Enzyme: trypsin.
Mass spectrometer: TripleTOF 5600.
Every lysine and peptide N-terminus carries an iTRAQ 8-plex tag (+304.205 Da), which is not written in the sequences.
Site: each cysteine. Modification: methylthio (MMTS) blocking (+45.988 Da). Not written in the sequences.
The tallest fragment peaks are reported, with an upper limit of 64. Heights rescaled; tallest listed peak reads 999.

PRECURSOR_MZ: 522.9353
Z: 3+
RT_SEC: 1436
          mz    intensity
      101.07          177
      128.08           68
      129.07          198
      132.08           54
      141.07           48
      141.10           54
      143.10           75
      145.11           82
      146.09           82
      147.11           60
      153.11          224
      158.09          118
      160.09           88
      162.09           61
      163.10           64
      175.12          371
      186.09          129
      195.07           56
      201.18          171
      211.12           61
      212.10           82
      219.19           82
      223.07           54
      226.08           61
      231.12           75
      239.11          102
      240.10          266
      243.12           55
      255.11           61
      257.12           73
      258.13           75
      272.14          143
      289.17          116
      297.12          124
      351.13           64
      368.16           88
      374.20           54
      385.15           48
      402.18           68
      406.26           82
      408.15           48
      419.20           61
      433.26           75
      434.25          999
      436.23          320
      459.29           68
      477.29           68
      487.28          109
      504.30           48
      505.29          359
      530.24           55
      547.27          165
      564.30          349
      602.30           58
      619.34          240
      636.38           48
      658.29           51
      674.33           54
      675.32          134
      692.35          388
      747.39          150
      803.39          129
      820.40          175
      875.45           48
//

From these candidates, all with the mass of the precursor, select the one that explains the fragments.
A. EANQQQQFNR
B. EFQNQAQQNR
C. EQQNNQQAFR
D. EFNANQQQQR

A, which is EANQQQQFNR.

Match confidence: near certain
Fragment assignments:
175.12	y1
289.17	y2
436.23	y3
564.30	y4
692.35	y5
820.40	y6
434.25	b1
505.29	b2
619.34	b3
747.39	b4
875.45	b5
158.09	y1-NH3
272.14	y2-NH3
419.20	y3-NH3
547.27	y4-NH3
675.32	y5-NH3
803.39	y6-NH3
487.28	b2-H2O
602.30	b3-NH3
406.26	a1
477.29	a2
186.09	int. AN
257.12	int. QQ
101.07	imm Q